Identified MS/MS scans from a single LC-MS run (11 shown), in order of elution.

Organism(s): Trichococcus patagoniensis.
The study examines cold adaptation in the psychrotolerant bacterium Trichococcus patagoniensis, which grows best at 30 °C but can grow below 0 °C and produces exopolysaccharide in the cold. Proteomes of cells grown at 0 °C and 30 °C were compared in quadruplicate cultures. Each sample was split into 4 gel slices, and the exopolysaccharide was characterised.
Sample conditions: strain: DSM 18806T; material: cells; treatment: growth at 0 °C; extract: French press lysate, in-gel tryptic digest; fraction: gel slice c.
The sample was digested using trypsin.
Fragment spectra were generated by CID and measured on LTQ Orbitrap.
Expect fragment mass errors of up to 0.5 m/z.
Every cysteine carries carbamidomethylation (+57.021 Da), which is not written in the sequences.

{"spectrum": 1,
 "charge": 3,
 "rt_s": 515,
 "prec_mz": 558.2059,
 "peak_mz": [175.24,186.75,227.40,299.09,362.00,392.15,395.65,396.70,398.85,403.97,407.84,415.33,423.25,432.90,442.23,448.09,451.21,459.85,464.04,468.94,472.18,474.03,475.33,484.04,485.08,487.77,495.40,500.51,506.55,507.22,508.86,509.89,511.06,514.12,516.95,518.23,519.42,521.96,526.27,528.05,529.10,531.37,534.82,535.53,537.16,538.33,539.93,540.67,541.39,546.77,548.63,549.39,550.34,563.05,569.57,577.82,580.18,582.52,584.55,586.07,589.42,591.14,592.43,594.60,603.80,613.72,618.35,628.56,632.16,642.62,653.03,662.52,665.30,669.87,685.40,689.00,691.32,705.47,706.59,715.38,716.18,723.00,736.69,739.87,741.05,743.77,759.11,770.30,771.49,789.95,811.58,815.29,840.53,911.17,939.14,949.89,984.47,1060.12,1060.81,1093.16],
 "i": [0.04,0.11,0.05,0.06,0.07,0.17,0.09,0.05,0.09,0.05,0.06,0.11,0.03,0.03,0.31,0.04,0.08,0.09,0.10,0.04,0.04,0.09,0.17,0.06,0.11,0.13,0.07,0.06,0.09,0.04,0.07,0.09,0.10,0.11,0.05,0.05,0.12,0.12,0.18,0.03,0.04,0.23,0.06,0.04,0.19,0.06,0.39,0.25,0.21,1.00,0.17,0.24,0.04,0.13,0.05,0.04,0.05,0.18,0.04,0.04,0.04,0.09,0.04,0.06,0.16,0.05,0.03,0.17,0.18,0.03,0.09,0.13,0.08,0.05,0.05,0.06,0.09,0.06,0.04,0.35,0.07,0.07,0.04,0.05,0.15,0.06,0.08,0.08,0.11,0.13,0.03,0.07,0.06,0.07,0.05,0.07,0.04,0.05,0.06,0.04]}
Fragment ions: 392.15 [y(3)+]; 563.05 [y(5)+]; 723.00 [y(6)+]; 442.23 [y(7)++]; 506.55 [y(8)++]; 516.95 [b(4)+]; 789.95 [b(7)+]; 395.65 [b(7)++]; 475.33 [b(8)++]; 546.77 [b(9)-H2O++]; 632.16 [b(11)-H2O++]
Leading candidate: LCNESGECCGNGCR (high, 90%)
Error: +6.0 ppm; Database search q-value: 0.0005; Protein match: UPF0251 protein C8U37_10850 (C8U37_10850, A0A2T5IL03); Neutral mass: 1671.596 Da; Residues the ladder does not order: L1-E4, S5-G6, G10-N11, G12-R14

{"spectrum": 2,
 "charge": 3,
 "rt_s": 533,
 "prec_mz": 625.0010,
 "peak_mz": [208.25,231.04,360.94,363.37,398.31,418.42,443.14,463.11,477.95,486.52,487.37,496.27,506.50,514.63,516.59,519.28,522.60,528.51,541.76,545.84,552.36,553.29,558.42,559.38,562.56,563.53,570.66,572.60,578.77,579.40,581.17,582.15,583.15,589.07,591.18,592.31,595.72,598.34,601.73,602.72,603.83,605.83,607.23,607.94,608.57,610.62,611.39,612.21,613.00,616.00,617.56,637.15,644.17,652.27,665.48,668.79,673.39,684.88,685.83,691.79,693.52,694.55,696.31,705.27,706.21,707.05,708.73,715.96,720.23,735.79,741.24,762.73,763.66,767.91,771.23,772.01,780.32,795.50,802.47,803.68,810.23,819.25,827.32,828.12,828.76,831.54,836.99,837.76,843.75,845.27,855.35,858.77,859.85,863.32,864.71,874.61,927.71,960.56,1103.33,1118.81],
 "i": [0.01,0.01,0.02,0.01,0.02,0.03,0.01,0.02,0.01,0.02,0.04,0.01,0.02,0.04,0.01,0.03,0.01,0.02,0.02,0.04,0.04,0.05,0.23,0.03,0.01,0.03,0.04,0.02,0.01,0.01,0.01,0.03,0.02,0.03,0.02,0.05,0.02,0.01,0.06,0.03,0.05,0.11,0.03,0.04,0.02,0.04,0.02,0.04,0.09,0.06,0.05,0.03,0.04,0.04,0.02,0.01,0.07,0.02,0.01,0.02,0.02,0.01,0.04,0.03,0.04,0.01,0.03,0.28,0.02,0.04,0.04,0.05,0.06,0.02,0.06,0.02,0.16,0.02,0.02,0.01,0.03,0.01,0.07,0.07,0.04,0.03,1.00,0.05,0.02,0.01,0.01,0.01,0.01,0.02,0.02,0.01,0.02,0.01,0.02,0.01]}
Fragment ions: 463.11 [y(5)+]; 665.48 [y(13)++]; 715.96 [y(14)++]; 780.32 [y(15)++]; 836.99 [y(16)++]; 558.42 [y(16)+++]
Leading candidate: TVLETGATKHDRTGTGTK (very high, 99%)
Error: +5.9 ppm; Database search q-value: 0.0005; Protein match: Thymidylate synthase (thyA, A0A2T5IKT4); Neutral mass: 1871.981 Da; Residues the ladder does not order: T1-V2, G6-T13, G14-K18

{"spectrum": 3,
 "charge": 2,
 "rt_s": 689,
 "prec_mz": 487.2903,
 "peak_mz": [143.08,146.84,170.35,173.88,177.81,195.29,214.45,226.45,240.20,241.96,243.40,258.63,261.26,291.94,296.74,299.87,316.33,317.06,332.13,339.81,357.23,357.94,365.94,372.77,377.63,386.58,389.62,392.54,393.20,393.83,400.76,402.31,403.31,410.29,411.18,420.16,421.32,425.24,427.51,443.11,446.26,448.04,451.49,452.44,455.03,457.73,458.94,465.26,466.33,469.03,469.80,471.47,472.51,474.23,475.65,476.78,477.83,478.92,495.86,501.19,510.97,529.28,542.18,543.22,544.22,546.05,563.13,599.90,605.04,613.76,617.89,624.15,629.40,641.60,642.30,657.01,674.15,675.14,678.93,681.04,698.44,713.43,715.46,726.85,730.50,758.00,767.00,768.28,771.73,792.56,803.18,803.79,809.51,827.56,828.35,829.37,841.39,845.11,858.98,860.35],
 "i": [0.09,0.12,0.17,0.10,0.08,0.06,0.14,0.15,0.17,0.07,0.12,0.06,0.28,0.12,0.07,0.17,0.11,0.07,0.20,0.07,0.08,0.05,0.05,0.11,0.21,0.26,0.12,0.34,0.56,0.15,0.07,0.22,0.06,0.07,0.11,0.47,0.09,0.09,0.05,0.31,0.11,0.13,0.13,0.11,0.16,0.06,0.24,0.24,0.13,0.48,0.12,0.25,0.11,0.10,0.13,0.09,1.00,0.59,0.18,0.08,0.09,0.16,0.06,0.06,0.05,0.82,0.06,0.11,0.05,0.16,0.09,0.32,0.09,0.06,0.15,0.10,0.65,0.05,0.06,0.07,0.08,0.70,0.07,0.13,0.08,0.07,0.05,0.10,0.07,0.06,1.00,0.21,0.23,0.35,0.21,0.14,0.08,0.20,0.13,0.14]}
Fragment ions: 261.26 [y(2)+]; 332.13 [y(3)+]; 546.05 [y(5)+]; 674.15 [y(6)+]; 803.18 [y(7)+]; 458.94 [y(8)++]; 529.28 [b(5)+]; 642.30 [b(6)+]; 713.43 [b(7)+]; 827.56 [b(8)+]; 410.29 [b(4)-H2O+]; 411.18 [b(4)-NH3+]; 809.51 [b(8)-H2O+]; 143.08 [a(2)+]; 477.83 [parent-H2O++]; 675.14 [y(6)+ 13C]
Leading candidate: GIEKTIANK (very high, 99%)
Error: +5.8 ppm; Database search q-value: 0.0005; Protein match: Isocitrate dehydrogenase [NADP] (C8U37_101225, A0A2T5IRE4); Neutral mass: 972.566 Da; Residues the ladder does not order: none

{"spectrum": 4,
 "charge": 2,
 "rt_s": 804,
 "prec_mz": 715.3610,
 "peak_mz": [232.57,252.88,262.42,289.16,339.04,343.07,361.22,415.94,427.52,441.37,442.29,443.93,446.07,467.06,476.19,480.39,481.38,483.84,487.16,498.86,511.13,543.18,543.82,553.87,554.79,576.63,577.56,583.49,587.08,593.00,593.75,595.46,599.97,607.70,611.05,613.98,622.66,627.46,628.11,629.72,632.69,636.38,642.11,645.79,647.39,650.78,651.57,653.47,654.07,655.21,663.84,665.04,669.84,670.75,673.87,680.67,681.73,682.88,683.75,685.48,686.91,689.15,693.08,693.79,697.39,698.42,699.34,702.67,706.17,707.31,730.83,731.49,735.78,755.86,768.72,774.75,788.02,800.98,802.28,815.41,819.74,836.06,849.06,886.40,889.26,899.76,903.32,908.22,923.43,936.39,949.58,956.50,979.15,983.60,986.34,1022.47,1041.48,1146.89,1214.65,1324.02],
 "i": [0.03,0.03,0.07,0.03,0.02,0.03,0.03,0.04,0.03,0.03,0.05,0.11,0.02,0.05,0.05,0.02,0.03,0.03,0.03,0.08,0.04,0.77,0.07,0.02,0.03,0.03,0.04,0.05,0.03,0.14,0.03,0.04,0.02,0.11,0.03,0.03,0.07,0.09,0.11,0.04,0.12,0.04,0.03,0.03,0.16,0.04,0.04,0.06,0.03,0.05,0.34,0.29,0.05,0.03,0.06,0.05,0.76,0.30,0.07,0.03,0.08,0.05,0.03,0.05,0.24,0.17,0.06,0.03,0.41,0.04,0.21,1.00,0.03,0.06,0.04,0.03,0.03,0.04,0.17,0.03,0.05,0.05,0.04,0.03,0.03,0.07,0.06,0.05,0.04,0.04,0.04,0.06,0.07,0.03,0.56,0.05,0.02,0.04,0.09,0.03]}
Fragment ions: 476.19 [y(4)+]; 731.49 [y(7)+]; 802.28 [y(8)+]; 889.26 [y(9)+]; 986.34 [y(10)+]; 1214.65 [y(12)+]; 607.70 [y(12)++]; 443.93 [b(4)+]; 628.11 [b(6)+]; 611.05 [b(6)-NH3+]; 706.17 [parent-H2O++]
Leading candidate: NTNNPSAPGTSITR (very high, 99%)
Error: +8.2 ppm; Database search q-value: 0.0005; Protein match: Aspartokinase (C8U37_105124, A0A2T5IN30); Neutral mass: 1428.707 Da; Residues the ladder does not order: N1-T2, P8-T10, S11-R14

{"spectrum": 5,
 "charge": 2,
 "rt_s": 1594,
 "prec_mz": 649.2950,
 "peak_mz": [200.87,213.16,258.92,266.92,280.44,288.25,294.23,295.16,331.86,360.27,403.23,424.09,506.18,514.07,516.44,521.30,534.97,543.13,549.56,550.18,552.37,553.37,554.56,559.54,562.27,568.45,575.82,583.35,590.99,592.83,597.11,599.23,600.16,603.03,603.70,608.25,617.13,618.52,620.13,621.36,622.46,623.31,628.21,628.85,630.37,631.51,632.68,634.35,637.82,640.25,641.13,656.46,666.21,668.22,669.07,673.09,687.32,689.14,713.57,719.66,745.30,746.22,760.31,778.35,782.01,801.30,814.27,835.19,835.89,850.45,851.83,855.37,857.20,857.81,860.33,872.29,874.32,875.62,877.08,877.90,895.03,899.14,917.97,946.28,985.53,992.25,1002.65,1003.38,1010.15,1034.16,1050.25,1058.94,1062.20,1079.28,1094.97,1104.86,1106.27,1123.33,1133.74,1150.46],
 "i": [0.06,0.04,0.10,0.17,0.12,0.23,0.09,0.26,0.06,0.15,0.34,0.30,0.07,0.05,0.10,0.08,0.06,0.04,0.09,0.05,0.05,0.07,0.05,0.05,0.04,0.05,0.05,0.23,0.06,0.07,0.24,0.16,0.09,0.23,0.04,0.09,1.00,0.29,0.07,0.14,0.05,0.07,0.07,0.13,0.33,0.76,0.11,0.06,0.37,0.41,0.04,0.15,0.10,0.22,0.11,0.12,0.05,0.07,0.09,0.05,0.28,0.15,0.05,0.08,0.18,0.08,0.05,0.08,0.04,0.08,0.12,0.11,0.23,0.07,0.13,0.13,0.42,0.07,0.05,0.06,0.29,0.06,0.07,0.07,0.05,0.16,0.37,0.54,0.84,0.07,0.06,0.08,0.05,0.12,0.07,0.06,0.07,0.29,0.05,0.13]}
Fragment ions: 288.25 [y(2)+]; 403.23 [y(3)+]; 516.44 [y(4)+]; 630.37 [y(5)+]; 745.30 [y(6)+]; 874.32 [y(7)+]; 1003.38 [y(8)+]; 1150.46 [y(9)+]; 295.16 [b(2)+]; 424.09 [b(3)+]; 668.22 [b(5)+]; 782.01 [b(6)+]; 1010.15 [b(8)+]; 1123.33 [b(9)+]; 534.97 [b(4)-H2O+]; 992.25 [b(8)-H2O+]; 1106.27 [b(9)-NH3+]; 266.92 [a(2)+]; 640.25 [parent-H2O++]; 669.07 [b(5)+ 13C]; 746.22 [y(6)+ 13C]
Leading candidate: M[+15.9949]FEEDNLDIR (very high, 99%)
Error: +7.6 ppm; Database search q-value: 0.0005; Protein match: UPF0210 protein C8U37_111108 (C8U37_111108, A0A2T5IJL5); Neutral mass: 1296.575 Da; Residues the ladder does not order: none

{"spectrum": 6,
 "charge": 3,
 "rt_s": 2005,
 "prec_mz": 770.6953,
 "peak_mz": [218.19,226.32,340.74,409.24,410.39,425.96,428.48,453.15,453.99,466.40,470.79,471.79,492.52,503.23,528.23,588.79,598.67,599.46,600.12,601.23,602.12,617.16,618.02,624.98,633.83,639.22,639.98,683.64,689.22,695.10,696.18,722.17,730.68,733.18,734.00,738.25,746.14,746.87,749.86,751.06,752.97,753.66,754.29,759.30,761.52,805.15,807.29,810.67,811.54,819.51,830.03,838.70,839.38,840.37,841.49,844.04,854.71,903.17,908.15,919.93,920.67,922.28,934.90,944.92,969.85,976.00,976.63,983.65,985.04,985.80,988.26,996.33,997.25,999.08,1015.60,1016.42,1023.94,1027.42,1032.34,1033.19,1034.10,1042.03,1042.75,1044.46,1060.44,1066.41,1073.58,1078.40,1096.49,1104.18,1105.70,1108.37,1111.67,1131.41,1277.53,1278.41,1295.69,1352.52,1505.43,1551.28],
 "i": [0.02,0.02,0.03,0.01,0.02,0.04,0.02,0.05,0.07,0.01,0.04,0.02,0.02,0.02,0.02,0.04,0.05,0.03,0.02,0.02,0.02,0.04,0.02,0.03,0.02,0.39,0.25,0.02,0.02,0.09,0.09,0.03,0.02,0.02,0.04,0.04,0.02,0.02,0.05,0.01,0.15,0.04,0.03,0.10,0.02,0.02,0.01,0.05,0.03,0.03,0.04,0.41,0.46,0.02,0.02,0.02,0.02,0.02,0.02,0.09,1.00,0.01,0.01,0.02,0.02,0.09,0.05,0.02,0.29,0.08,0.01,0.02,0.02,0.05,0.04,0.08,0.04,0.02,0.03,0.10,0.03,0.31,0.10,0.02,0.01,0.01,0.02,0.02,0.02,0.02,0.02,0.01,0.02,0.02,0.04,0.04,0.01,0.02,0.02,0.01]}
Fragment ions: 1277.53 [y(10)+]; 639.22 [y(10)++]; 752.97 [y(12)++]; 839.38 [y(14)++]; 920.67 [y(15)++]; 985.04 [y(16)++]; 1042.03 [y(17)++]; 453.15 [b(5)-H2O+]; 453.99 [b(5)-NH3+]; 695.10 [y(17)+++ or b(13)-H2O++]; 976.00 [y(16)-H2O++ or b(17)++]
Leading candidate: GGLNEYGDNIPNYHYEDLVK (very high, 99%)
Error: +1.7 ppm; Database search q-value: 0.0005; Protein match: Phospho-2-dehydro-3-deoxyheptonate aldolase (C8U37_11281, A0A2T5IJ43); Neutral mass: 2309.064 Da; Residues the ladder does not order: G1-L3, G7-D8, N9-I10, P11-K20

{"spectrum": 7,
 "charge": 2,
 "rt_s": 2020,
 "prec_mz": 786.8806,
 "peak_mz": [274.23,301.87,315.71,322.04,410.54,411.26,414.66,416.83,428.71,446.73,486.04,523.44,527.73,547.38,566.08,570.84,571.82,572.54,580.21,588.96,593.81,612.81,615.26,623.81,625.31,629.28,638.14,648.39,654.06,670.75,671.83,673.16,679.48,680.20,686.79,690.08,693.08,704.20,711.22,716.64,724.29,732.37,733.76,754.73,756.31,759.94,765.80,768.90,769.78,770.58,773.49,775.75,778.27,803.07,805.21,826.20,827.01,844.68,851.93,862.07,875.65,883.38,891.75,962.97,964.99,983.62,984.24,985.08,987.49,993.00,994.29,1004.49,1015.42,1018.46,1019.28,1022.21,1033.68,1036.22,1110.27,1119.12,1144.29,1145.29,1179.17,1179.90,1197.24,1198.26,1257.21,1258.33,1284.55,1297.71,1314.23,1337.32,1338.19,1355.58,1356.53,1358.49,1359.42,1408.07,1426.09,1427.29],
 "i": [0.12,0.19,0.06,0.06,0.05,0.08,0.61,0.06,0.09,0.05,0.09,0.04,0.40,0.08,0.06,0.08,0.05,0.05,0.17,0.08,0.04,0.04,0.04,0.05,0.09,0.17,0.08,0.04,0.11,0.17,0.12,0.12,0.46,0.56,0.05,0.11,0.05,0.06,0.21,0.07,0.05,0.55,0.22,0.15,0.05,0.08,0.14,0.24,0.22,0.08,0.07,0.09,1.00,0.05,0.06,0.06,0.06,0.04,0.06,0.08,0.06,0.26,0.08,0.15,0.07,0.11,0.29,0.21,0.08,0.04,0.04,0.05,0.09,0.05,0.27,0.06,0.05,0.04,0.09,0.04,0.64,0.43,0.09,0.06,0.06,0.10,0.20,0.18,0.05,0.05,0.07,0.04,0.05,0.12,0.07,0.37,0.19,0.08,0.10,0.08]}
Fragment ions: 580.21 [y(6)+]; 711.22 [y(7)+]; 826.20 [y(8)+]; 883.38 [y(9)+]; 984.24 [y(10)+]; 1144.29 [y(11)+]; 1257.21 [y(12)+]; 629.28 [y(12)++]; 1358.49 [y(13)+]; 680.20 [y(13)++]; 690.08 [b(6)+]; 1284.55 [b(12)+]; 1355.58 [b(13)+]; 411.26 [b(4)-H2O+]; 985.08 [y(10)+ 13C]; 1145.29 [y(11)+ 13C]; 1258.33 [y(12)+ 13C]; 1356.53 [b(13)+ 13C]; 1359.42 [y(13)+ 13C]
Leading candidate: TITLCTGDMGFSAAK (very high, 99%)
Error: +9.1 ppm; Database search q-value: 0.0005; Protein match: Serine--tRNA ligase (serS, A0A2T5IIC9); Neutral mass: 1571.747 Da; Residues the ladder does not order: T1-I2, G10-S12, A14-K15

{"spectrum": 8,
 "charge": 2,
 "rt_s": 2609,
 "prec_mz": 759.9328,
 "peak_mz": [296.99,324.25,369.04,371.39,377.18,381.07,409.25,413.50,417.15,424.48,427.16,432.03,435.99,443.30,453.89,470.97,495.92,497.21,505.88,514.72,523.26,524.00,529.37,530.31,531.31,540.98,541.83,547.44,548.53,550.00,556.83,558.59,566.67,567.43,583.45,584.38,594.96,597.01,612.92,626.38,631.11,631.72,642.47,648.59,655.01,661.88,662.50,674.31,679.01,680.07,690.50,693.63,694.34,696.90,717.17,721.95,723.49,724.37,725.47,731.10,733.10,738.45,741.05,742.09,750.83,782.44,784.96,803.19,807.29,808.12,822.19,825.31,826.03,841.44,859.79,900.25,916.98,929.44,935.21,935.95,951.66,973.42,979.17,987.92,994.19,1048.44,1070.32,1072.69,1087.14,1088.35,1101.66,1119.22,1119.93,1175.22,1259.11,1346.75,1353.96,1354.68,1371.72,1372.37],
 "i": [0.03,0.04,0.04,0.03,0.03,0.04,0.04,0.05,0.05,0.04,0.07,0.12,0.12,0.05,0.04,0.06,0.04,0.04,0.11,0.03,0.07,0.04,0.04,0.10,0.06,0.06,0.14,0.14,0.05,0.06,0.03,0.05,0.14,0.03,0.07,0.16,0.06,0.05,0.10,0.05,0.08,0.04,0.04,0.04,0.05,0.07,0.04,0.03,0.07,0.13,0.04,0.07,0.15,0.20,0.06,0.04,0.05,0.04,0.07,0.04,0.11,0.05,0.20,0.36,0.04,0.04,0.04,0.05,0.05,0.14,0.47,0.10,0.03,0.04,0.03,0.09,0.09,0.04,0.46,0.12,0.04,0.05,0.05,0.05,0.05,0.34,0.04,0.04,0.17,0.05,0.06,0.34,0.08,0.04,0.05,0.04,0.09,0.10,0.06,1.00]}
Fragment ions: 432.03 [y(4)+]; 694.34 [y(6)+]; 822.19 [y(7)+]; 935.21 [y(8)+]; 1048.44 [y(9)+]; 1119.22 [y(10)+]; 470.97 [b(5)+]; 584.38 [b(6)+]; 825.31 [b(8)+]; 1372.37 [b(13)+]; 453.89 [b(5)-NH3+]; 680.07 [b(7)-NH3+]; 807.29 [b(8)-H2O+]; 808.12 [b(8)-NH3+]; 1070.32 [b(10)-NH3+]; 1354.68 [b(13)-H2O+]
Leading candidate: TANIALIQYVDGIK (very high, 99%)
Error: +3.8 ppm; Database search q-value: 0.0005; Protein match: Large ribosomal subunit protein uL2 (rplB, A0A2T5IPC1); Neutral mass: 1517.851 Da; Residues the ladder does not order: T1-I4, Y9-V10, D11-I13

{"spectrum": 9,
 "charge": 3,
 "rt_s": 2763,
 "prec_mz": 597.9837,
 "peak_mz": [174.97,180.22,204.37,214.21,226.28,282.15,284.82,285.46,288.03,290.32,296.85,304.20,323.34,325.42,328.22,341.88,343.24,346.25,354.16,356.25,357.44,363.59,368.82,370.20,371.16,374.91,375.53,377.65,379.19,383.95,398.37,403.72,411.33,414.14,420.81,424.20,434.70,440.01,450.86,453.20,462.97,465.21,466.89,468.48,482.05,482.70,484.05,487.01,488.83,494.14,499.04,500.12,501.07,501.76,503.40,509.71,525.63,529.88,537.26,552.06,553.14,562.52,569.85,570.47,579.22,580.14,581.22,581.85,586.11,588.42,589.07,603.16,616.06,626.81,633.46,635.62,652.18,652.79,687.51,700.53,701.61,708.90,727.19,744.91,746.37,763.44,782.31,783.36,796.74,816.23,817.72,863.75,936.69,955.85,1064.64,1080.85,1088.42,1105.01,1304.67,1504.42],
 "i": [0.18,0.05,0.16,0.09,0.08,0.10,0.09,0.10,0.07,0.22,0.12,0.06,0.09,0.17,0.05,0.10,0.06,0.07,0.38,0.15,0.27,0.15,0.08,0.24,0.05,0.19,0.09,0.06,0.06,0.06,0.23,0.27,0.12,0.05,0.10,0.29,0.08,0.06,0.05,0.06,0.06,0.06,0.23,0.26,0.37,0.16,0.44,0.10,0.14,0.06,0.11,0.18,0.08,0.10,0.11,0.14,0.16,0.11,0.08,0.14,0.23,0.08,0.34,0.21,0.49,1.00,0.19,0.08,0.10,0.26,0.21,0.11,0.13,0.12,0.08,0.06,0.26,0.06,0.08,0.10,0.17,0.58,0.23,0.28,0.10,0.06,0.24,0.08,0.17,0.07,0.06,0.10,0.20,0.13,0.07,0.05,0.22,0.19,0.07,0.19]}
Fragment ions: 174.97 [y(1)+]; 304.20 [y(2)+]; 687.51 [y(6)+]; 816.23 [y(7)+]; 465.21 [y(8)++]; 488.83 [b(9)++]; 553.14 [b(10)++]; 589.07 [b(11)++]; 1304.67 [b(12)+]; 652.79 [b(12)++]; 708.90 [b(13)++]; 744.91 [b(14)++]; 370.20 [b(4)-H2O+]; 580.14 [b(11)-H2O++]; 700.53 [b(13)-H2O++]
Leading candidate: VSSNITNFLEAQLAER (high, 90%)
Error: +7.2 ppm; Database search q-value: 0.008; Protein match: HPr kinase/phosphorylase (hprK, A0A2T5IMG9); Neutral mass: 1790.929 Da; Residues the ladder does not order: V1-F8

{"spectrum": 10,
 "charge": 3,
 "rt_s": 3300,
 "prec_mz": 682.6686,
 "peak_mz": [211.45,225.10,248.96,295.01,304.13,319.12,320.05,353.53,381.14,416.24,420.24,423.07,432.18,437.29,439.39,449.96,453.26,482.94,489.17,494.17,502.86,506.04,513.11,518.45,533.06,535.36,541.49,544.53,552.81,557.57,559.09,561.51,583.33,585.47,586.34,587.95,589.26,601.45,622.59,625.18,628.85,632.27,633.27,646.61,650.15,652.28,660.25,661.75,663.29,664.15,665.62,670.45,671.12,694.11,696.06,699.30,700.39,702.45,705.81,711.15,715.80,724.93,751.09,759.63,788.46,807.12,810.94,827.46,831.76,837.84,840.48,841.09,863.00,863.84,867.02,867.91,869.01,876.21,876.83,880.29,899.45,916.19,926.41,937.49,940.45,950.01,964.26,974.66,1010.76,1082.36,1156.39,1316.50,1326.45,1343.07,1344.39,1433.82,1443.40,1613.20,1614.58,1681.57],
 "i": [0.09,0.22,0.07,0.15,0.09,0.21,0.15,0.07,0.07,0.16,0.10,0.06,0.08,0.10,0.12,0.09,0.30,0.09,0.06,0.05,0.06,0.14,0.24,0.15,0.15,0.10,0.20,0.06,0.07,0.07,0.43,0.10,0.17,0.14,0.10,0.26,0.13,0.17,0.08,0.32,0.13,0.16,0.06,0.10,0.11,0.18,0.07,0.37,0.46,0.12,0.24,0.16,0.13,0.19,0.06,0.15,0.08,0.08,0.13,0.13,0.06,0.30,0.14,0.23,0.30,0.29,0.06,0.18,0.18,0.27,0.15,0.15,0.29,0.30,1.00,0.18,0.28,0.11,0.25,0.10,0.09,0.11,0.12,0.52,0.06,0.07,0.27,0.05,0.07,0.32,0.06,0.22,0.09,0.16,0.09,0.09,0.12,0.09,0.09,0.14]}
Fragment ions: 319.12 [y(3)+]; 432.18 [y(4)+]; 632.27 [y(6)+]; 964.26 [y(9)+]; 482.94 [y(9)++]; 518.45 [y(10)++]; 841.09 [y(17)++]; 876.83 [y(18)++]; 950.01 [y(19)++]; 295.01 [b(2)+]; 453.26 [b(4)+]; 506.04 [b(10)++]; 1082.36 [b(11)+]; 1614.58 [b(16)+]; 880.29 [b(9)-H2O+]; 583.33 [b(12)-H2O++]; 663.29 [b(13)-H2O++]; 694.11 [b(7)-H2O+ or y(14)-H2O++]; 633.27 [y(6)+ 13C]
Leading candidate: FFASGMADALATCAEALATK (very high, 99%)
Error: +11.8 ppm; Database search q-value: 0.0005; Protein match: Glycerol dehydrogenase (C8U37_10421, A0A2T5INH3); Neutral mass: 2044.984 Da; Residues the ladder does not order: G5-L10, T12-A14, E15-A16, A18-K20

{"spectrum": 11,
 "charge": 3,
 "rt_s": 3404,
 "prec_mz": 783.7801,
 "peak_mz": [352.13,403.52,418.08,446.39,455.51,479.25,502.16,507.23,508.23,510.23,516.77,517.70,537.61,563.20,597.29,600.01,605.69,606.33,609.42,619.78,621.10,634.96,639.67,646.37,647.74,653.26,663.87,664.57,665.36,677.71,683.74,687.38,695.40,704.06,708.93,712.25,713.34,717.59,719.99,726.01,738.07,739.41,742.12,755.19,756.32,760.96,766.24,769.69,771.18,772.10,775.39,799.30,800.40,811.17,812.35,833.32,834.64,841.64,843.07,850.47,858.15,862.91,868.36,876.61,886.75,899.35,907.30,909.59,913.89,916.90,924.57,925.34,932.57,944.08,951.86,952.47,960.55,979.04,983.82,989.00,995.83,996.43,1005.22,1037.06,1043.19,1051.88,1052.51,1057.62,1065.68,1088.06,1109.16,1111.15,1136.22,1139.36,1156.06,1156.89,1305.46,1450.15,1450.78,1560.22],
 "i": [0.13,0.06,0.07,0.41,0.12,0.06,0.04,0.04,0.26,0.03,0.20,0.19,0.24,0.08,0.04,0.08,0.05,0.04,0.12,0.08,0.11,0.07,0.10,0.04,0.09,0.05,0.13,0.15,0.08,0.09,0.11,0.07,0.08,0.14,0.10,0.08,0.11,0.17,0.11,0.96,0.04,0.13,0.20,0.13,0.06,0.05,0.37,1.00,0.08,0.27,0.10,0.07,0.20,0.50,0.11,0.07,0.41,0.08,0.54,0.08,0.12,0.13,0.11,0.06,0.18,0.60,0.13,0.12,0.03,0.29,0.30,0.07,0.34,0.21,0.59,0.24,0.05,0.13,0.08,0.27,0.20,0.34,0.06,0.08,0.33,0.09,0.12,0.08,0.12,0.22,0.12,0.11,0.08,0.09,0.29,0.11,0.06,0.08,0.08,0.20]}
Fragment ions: 446.39 [y(4)+]; 811.17 [y(7)+]; 924.57 [y(8)+]; 1139.36 [y(10)+]; 619.78 [y(11)++]; 677.71 [y(12)++]; 1450.78 [y(13)+]; 726.01 [y(13)++]; 775.39 [y(14)++]; 1111.15 [y(21)++]; 687.38 [b(7)+]; 800.40 [b(8)+]; 899.35 [b(9)+]; 605.69 [b(12)++]; 713.34 [b(14)++]; 769.69 [b(15)++]; 843.07 [b(16)++]; 916.90 [b(17)++]; 952.47 [b(18)++]; 995.83 [b(19)++]; 1052.51 [b(20)++]; 1088.06 [b(21)++]; 646.37 [y(6)-H2O+]; 907.30 [y(8)-NH3+]; 760.96 [b(15)-H2O++]; 834.64 [b(16)-H2O++]; 812.35 [y(7)+ 13C]
Leading candidate: KTTTVGVIVPDVTNLFFASLAR (very high, 99%)
Error: +3.4 ppm; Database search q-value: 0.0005; Protein match: Catabolite control protein A (C8U37_109115, A0A2T5IKK2); Neutral mass: 2348.318 Da; Residues the ladder does not order: T2-V7, T13-N14